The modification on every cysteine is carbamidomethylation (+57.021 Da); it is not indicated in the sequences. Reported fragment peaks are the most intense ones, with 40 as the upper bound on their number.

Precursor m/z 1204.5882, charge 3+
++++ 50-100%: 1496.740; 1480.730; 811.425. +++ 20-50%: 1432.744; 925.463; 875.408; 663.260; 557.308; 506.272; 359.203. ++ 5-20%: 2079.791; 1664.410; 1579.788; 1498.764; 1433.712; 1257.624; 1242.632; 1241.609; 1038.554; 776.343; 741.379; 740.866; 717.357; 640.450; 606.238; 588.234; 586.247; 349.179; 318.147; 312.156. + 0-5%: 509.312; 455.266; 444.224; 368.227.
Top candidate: GVVGMLVNQEDVPYTEDGLVPDVM[Oxidation]INPHAFPSR
Est. probability: 75%
Lower-ranked matches: GVVGM[Oxidation]LVNQEDVPYTEDGLVPDVMINPHAFPSR - 10%
The site of the modification is ambiguous.
From protein: DNA-directed RNA polymerase subunit beta (rpoB, A0A060HG39)
Organism: Nitrososphaera viennensis
Measured neutral mass: 3610.743 Da
Peaks accounted for for the leading candidate: 359.20 [y3], 506.27 [y4], 811.43 [y7], 925.46 [y8], 1038.55 [y9], 1496.74 [y13], 444.22 [b5], 557.31 [b6], 1241.61 [b12], 349.18 [y6-NH3 2+], 312.16 [internal-DVP], 606.24 [internal-PYTED], 663.26 [internal-PYTEDG]

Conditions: Derived from Nitrososphaera viennensis EN76. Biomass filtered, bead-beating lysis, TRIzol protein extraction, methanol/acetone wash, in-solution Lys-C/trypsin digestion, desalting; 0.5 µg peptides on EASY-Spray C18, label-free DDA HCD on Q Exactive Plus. Sample details: strain: EN76; material: cells; treatment: copper limitation (TETA chelator); time: 13 days; extract: TRIzol protein extract. The enzyme used for digestion was trypsin. Recorded on Q Exactive Plus. Fragment m/z values are singly charged equivalents where a charge could be assigned, and as recorded otherwise.